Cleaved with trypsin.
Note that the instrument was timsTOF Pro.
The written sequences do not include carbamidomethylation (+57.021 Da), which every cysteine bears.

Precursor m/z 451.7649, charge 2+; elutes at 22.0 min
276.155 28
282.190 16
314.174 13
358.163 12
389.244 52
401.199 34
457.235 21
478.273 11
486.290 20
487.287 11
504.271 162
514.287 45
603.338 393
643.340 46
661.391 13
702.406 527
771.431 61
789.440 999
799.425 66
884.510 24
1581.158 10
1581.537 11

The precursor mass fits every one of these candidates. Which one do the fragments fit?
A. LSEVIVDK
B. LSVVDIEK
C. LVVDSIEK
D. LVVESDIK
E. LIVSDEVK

Option B: LSVVDIEK.

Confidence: firm
Explained peaks: y(2) 276.16; y(3) 389.24; y(4) 504.27; y(5) 603.34; y(6) 702.41; y(7) 789.44; b(5) 514.29; y(7)-H2O 771.43; internal VVD 314.17; internal DIE 358.16; internal VDIE 457.24